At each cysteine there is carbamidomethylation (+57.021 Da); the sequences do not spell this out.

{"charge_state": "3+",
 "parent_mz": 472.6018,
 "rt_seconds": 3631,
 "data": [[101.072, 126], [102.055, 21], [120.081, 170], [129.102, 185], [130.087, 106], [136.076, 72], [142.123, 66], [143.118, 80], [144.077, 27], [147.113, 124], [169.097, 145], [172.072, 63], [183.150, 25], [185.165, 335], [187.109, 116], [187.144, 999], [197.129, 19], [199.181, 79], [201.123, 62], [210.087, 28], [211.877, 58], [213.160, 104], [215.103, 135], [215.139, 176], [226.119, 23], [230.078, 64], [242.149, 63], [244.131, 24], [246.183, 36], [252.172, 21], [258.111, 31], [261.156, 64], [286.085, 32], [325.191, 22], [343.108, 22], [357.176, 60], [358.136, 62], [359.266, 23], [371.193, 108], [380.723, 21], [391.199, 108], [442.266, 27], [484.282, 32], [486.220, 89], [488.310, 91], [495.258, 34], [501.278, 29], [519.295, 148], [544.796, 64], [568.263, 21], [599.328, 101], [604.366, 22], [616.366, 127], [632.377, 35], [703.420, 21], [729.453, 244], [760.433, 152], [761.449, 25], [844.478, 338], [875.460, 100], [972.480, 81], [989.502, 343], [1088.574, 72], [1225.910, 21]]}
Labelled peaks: immonium F 120.081 | y1-H2O 129.102 | y1-NH3 130.087 | y1 147.113 | internal IV-CO 185.165 | a2 187.144 | b2-H2O 197.129 | internal IV 213.160 | b2 215.139 | y2-H2O 226.119 | internal ND 230.078 | internal GAI 242.149 | y2 244.131 | internal DGAI 357.176 | internal NDGA 358.136 | y7++ 380.723 | y3 391.199 | y9++ 495.258 | y4-H2O 501.278 | y4 519.295 | y10++ 544.796 | y5 632.377 | y6 703.420 | y7 760.433 | y8 875.460 | y9-NH3 972.480 | y9 989.502 | y10 1088.574
Top hit: TIIVNDGAIKFD[Dehydrated]K
Probability: 0.90
Molecular formula: C65H106N16O19; Calculated monoisotopic mass: 1414.7820 Da; Bond coverage: 11 of 12; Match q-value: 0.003; Order not fixed by the main ion series: T1-I2

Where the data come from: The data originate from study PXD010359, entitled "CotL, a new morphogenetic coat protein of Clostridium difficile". The specimen is from Clostridioides difficile 630. Conditions of this sample: strain: 630; material: spores; extract: total spore proteins, urea 8 M. Peptides were produced with trypsin as the protease. Instrument: Q Exactive HF; fragmentation: HCD.